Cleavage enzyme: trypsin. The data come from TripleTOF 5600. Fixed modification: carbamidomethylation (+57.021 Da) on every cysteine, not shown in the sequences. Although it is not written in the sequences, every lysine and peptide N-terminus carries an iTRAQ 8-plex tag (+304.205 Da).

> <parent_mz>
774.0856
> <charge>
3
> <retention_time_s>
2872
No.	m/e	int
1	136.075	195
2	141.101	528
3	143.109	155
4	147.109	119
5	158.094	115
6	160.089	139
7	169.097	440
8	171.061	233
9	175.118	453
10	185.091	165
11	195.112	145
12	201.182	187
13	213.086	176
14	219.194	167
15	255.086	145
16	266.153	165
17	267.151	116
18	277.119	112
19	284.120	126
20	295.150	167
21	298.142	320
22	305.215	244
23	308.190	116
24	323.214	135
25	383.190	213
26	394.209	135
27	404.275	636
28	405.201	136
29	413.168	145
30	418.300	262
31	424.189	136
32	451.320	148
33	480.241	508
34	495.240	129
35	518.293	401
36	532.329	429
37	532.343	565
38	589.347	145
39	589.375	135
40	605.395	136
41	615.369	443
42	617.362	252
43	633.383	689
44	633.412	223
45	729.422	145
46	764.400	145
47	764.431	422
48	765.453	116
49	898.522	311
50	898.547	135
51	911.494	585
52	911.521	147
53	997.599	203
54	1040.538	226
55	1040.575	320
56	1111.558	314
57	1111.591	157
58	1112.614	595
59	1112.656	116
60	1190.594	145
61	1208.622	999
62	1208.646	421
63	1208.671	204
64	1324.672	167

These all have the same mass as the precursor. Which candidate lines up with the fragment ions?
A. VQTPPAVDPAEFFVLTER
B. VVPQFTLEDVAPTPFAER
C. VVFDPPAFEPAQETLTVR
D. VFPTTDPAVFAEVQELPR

VQTPPAVDPAEFFVLTER, option A.

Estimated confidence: 99%
Identified fragments:
175.118  y1
518.293  y4
617.362  y5
764.431  y6
911.494  y7
1040.538  y8
1111.591  y9
1208.622  y10
404.275  b1
532.343  b2
633.383  b3
898.522  b6
997.599  b7
1112.614  b8
158.094  y1-NH3
615.369  b3-H2O
605.395  a3
141.101  internal PA-CO
169.097  internal PA
185.091  internal DP-CO
195.112  internal PP
213.086  internal DP
277.119  internal EF
284.120  internal DPA
383.190  internal PAVD
394.209  internal FFV
413.168  internal DPAE
480.241  internal PPAVD